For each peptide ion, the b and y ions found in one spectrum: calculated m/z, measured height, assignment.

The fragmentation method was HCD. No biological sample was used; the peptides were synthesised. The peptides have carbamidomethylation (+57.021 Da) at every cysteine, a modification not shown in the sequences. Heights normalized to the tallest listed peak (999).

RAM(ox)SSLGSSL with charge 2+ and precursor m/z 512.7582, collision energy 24
132.102   440 <y1>
219.134   999 <y2>
306.166   110 <y3>
331.668   70 <b6^2>
360.179   180 <b7^2>
363.187   120 <y4>
375.181   70 <b3>
403.695   140 <b8^2>
447.211   80 <b9^2>
462.213   30 <b4>
476.271   70 <y5>
549.245   130 <b5>
563.304   20 <y6>
650.336   30 <y7>
662.329   490 <b6>
719.350   490 <b7>
806.383   979 <b8>
893.415   559 <b9>

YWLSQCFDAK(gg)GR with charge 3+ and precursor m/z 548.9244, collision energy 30
175.119   60 <y1>
232.140   370 <y2>
273.161   40 <y4^2>
350.150   769 <b2>
404.209   50 <y6^2>
463.234   120 <b3>
474.278   270 <y3>
484.224   170 <y7^2>
545.315   589 <y4>
548.254   200 <y8^2>
550.266   20 <b4>
591.770   360 <y9^2>
648.312   400 <y10^2>
660.342   999 <y5>
678.325   50 <b5>
741.351   90 <y11^2>
807.411   689 <y6>
838.355   50 <b6>
967.441   719 <y7>
1095.500   100 <y8>
1182.532   160 <y9>

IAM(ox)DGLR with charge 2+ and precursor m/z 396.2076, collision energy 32
175.119   379 <y1>
185.128   303 <b2>
288.203   30 <y2>
304.147   61 <y5^2>
332.164   30 <b3>
339.666   61 <y6^2>
345.224   999 <y3>
460.251   620 <y4>
607.287   545 <y5>
678.324   833 <y6>

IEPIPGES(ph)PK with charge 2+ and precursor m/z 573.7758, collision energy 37
147.113   110 <y1>
243.134   370 <b2>
244.166   130 <y2>
340.187   40 <b3>
347.644   200 <y6^2>
411.164   40 <y3>
694.281   999 <y6>
904.418   160 <y8>